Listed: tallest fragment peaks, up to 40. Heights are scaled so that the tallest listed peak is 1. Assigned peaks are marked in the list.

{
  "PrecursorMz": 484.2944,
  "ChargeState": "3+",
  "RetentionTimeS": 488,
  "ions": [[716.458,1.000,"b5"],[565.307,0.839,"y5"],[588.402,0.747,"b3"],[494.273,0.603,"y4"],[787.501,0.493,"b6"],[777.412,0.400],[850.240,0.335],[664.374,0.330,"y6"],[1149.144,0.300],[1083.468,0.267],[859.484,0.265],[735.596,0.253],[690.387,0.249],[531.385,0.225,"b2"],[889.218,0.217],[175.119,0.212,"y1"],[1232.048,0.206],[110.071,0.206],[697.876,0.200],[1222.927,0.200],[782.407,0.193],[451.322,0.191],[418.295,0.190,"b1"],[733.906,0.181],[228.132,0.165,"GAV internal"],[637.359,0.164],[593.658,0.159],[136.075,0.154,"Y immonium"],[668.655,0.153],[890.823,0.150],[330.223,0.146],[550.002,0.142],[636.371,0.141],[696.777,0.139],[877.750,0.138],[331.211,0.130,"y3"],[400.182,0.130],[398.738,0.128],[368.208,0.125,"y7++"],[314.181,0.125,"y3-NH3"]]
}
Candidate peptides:
1. [+304.2071]-LLGAGAVAYGVR 99%
PTMs: a TMTpro tag on the N-terminus
Calculated mass: 1449.8628 Da
Explained intensity: 50%
Bond coverage: 9 of 11
From protein: Prohibitin-2 (PHB2, Q99623)
Residues: 26-37
Species: Homo sapiens
Measured neutral mass: 1449.861 Da
Termini: one end was not made by the enzyme
Residues whose order the peaks leave open: A4-G5, G10-V11

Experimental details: Biological source: Homo sapiens. Conditions of this sample: run type: fraction series; material: spinal cord tissue; extract: high-pH reversed-phase peptide fraction; fraction: 23. The peptides come from proteins digested with trypsin. Mass spectrometer Orbitrap Astral, fragmentation HCD.